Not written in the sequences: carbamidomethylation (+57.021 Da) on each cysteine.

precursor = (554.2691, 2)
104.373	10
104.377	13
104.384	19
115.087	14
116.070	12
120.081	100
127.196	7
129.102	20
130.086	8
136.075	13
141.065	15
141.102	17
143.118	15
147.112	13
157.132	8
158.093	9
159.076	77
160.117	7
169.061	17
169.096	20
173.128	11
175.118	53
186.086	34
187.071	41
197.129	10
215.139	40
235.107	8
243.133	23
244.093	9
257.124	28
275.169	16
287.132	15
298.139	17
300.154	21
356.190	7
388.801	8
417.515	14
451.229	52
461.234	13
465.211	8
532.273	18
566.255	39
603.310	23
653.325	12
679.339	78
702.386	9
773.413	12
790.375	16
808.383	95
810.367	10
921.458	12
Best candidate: DAIEIDFER (prob. 0.99)
PTMs: none; Chemical formula: C48H74N12O18; Matched intensity: 60%; Organism: Bordetella bronchiseptica
Labelled peaks: immonium F (120.081) | y1-NH3 (158.093) | a2 (159.076) | b2-H2O (169.061) | y1 (175.118) | b2 (187.071) | int(IE-CO) (215.139) | int(IE) (243.133) | y2-NH3 (287.132) | b3 (300.154) | y3 (451.229) | y7^2+ (461.234) | y4 (566.255) | y5 (679.339) | y6-H2O (790.375) | y6 (808.383) | y7 (921.458)

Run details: The sample is from Bordetella bronchiseptica. Experimental condition: material: cells; medium: Stainer-Scholte medium. Digestion of the proteins employed trypsin. The measurements were made on Q Exactive.